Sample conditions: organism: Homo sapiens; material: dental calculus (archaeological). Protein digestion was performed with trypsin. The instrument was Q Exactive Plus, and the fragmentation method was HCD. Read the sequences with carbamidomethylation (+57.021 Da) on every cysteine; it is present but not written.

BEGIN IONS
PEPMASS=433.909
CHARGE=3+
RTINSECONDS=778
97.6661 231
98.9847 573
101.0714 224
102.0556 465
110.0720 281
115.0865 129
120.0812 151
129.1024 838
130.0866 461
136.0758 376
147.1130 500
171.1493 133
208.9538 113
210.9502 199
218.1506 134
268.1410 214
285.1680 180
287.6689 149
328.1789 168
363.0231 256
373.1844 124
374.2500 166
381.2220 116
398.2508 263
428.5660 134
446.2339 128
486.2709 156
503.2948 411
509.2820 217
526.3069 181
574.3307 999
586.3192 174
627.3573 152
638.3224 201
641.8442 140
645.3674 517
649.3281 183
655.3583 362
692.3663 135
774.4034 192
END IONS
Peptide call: QRLQEAAERAK (99%)
Intensity explained: 68%
Bond coverage: 9 of 10
Measured neutral mass: 1298.705 Da
Order taken from the database: Q1-R2
Assignments: y1 +K at 147.1130 | y2 +A at 218.1506 | y3 +R at 374.2500 | y4 +E at 503.2948 | y5 +A at 574.3307 | y5 2+ at 287.6689 | y6 +A at 645.3674 | y7 +E at 774.4034 | b2 +QR at 285.1680 | b3 +L at 398.2508 | b4 +Q at 526.3069 | b5 +E at 655.3583 | b5 2+ at 328.1789 | y1-H2O at 129.1024 | y1-NH3 at 130.0866 | y4-NH3 at 486.2709 | y6-H2O at 627.3573 | b2-NH3 at 268.1410 | b3-NH3 at 381.2220 | b4-NH3 at 509.2820 | b5-NH3 at 638.3224 | a1 at 101.0714 | E immonium at 102.0556